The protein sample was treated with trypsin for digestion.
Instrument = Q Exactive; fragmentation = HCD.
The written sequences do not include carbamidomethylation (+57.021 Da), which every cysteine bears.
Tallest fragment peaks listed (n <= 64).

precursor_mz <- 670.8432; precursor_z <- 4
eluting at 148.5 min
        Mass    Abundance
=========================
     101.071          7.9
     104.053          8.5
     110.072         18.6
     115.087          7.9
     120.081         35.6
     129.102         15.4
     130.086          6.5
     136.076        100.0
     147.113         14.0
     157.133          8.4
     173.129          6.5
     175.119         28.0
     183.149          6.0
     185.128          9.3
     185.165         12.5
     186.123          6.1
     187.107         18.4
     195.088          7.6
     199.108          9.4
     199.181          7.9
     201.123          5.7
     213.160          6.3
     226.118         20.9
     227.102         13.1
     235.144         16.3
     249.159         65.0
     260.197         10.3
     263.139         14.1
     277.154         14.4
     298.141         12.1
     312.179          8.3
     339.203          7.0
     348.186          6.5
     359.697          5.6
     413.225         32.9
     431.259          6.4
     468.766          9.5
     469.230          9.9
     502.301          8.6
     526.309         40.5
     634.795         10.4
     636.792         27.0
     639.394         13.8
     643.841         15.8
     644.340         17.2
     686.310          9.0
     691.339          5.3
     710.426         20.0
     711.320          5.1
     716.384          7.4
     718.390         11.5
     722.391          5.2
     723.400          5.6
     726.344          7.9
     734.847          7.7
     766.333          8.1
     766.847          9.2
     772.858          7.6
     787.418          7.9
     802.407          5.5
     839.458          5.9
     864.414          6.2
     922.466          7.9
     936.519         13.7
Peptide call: YLPQLLEHIENGDLSPEAIITHR and a sodium ion in place of a proton (+21.982 Da), position not fixed by the fragments (confidence 0.40)
Neutral mass: 2679.344 Da
Marked peaks: 175.119 is y1 +R, 312.179 is y2 +H, 413.225 is y3 +T, 526.309 is y4 +I, 639.394 is y5 +I, 710.426 is y6 +A, 839.458 is y7 +E, 936.519 is y8 +P, 468.766 is y8²⁺, 277.154 is b2 +YL, 772.858 is b13²⁺, 864.414 is b15-NH3²⁺, 249.159 is a2, 157.133 is internal AI-CO, 173.129 is internal LS-CO, 185.128 is internal AI, 199.108 is internal PE-CO, 201.123 is internal LS, 226.118 is internal PQ, 227.102 is internal PE, 298.141 is internal PEA, 339.203 is internal LPQ, 101.071 is immonium Q, 110.072 is immonium H, 136.076 is immonium Y